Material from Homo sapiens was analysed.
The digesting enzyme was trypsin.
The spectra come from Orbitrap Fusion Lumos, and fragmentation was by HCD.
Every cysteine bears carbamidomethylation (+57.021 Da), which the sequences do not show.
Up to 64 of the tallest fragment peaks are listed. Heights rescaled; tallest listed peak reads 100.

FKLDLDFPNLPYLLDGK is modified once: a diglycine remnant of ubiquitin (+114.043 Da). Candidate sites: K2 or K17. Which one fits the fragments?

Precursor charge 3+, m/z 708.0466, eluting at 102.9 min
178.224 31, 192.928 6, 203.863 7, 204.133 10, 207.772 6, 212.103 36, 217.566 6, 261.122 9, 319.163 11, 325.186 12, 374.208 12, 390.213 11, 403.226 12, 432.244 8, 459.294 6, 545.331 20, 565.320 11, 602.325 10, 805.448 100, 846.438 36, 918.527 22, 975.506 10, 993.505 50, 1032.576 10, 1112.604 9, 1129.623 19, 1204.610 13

The peptide is FK(gg)LDLDFPNLPYLLDGK, with the modification on K2. K2 accounts for y7 at 805.448, b6 at 846.438 and b7 at 993.505, which K17 cannot do.

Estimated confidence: almost certain
Peak annotations: 204.133 = y2; 319.163 = y3; 432.244 = y4; 545.331 = y5; 805.448 = y7; 403.226 = y7++; 918.527 = y8; 1032.576 = y9; 1129.623 = y10; 565.320 = y10++; 390.213 = b2; 846.438 = b6; 993.505 = b7; 1204.610 = b9; 1112.604 = y10-NH3; 975.506 = b7-H2O; 212.103 = int. PN; 261.122 = int. PY; 325.186 = int. PNL; 374.208 = int. LPY